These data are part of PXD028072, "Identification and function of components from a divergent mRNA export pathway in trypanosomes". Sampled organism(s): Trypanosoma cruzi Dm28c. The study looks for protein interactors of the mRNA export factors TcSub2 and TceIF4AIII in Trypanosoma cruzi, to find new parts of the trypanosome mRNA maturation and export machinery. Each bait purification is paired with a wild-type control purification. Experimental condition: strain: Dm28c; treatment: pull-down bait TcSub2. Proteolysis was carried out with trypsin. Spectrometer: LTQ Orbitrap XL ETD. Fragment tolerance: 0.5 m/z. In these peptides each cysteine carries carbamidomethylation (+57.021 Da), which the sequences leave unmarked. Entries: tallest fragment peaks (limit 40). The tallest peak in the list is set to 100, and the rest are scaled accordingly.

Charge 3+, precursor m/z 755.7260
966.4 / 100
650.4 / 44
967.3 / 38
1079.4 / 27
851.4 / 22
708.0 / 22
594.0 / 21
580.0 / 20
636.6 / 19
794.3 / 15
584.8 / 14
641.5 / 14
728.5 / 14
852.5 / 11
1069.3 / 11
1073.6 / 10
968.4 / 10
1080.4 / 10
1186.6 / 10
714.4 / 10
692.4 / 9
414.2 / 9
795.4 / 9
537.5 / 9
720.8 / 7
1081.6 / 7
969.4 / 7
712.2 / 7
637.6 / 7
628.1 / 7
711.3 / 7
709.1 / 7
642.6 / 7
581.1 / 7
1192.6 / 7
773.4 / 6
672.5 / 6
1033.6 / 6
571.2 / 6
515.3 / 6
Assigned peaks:
y10 966.4
b12++ 650.4
y10 isotope 967.3
y11 1079.4
y9 851.4
b13++ 708.0
b11++ 594.0
y8 794.3
b12-H2O++ 641.5
y9 isotope 852.5
y21++ 1069.3
b10 1073.6
y11 isotope 1080.4
b11 1186.6
b4 414.2
y8 isotope 795.4
b10++ 537.5
y12 1192.6
y20++ 1033.6
b5 515.3
Matches:
  KATITKDDTVLLN[Deamidated]GGGESSMVK [0.90]
Modifications: deamidation on N13
Calculated mass: 2264.1570 Da
Precursor mass error: -0.4 ppm
Backbone bonds with an ion: 9 of 21
Neutral mass: 2264.156 Da